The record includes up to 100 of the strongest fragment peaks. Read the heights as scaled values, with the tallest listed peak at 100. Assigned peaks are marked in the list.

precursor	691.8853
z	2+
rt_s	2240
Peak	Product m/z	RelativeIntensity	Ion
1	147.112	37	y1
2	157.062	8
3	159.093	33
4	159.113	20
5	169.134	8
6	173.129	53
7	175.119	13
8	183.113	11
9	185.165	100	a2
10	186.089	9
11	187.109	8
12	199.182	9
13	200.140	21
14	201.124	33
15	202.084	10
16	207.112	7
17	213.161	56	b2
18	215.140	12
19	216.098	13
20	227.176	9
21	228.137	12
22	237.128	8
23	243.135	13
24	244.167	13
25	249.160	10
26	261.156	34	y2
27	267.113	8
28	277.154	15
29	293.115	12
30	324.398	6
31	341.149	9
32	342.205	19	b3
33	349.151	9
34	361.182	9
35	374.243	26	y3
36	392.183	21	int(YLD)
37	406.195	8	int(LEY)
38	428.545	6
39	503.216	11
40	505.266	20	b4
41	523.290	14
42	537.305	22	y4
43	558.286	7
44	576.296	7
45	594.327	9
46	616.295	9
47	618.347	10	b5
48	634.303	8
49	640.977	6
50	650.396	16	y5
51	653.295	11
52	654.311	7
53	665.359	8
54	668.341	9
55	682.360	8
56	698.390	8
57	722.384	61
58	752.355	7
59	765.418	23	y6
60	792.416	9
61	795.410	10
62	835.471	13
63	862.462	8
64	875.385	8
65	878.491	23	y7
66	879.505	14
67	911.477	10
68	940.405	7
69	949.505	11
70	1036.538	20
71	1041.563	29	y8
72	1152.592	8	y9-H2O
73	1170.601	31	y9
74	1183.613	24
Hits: {"VLEYLDLYLNK": "99%"}
Molecular formula: C66H103N13O19 | Bonds covered: 9 of 10 | Observed mass: 1381.756 Da | Stretches of unproven order: V1-L2

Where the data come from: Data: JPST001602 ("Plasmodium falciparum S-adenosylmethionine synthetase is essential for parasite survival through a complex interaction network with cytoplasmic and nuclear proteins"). The sample: organism: Plasmodium falciparum; strain: NF54; extract: streptavidin pull-down of biotinylated proteins; method: nanoLC-MS/MS Orbitrap Exploris 480 DDA positive mode. Digestion protease: trypsin. Ions fragmented via HCD.